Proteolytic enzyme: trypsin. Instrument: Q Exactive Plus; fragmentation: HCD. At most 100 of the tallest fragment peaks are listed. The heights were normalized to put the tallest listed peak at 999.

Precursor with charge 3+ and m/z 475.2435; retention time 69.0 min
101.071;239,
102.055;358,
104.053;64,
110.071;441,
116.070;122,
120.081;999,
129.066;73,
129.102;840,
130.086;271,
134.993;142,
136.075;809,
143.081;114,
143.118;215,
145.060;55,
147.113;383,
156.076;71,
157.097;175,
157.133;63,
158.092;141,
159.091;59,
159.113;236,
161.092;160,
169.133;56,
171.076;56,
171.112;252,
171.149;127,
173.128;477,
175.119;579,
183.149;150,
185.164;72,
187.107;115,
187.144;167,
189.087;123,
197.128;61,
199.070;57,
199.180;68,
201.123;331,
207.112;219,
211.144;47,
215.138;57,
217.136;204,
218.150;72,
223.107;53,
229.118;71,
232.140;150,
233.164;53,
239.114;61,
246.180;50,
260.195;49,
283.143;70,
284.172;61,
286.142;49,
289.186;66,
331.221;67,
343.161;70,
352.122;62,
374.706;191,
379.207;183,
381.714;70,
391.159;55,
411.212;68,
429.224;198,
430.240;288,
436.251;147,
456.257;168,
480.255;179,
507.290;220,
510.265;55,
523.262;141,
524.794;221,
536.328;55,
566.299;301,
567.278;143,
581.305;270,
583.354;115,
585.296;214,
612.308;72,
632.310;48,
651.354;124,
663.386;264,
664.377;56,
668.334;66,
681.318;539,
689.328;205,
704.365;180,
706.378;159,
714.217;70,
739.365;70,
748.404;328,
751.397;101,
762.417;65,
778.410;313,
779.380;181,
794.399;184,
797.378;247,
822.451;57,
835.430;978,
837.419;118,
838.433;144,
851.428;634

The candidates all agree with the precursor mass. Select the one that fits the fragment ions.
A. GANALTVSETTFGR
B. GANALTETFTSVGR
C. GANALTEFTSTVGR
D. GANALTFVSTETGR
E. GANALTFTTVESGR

Answer: A
Matched b and y ions stand at 7 for A, 3 for B, 3 for C, 3 for D and 3 for E.

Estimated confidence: near certain, 98%
Fragment assignments: 101.07 a2, 102.06 immonium E, 120.08 immonium F, 129.07 b2, 158.09 y1-NH3, 175.12 y1, 232.14 y2, 379.21 y3, 480.26 y4, 510.27 b6-H2O, 581.31 y5, 797.38 y7